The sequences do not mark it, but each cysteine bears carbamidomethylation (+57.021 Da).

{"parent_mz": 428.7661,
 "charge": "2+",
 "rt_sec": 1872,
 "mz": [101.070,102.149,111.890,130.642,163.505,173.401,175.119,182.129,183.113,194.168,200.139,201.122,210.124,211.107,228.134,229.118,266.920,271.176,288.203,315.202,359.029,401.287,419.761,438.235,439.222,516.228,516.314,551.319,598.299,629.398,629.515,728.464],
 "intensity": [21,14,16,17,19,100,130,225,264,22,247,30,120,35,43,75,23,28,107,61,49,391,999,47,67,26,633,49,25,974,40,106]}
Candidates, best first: {"QVLDLIR": 0.99}
Chemical formula: C38H69N11O11; Calculated mass: 855.5178 Da; Bond coverage: 6 of 6; Source protein: Large ribosomal subunit protein uL22 (rplV, A0A0D8FYR1); Measured neutral mass: 855.518 Da
Peaks accounted for: 175.119 y1 +R; 288.203 y2 +I; 401.287 y3 +L; 516.314 y4 +D; 629.398 y5 +L; 315.202 y5 2+; 728.464 y6 +V; 228.134 b2 +QV; 271.176 y2-NH3; 210.124 b2-H2O; 211.107 b2-NH3; 438.235 b4-H2O; 439.222 b4-NH3; 551.319 b5-H2O; 101.070 a1; 200.139 a2; 419.761 prec-H2O 2+; 201.122 internal LD-CO; 229.118 internal LD

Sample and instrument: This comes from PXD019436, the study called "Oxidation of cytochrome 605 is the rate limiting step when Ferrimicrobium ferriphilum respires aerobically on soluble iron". The sample is from Ferrimicrobium acidiphilum DSM 19497. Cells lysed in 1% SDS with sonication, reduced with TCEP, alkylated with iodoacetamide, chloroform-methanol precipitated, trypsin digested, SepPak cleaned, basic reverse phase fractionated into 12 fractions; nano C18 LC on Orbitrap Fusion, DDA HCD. Recorded for this sample: run type: fraction series; strain: DSM 19497; material: cells; fraction: basic reverse phase fraction 10. The enzyme used for digestion was trypsin. Setup: Orbitrap Fusion, HCD.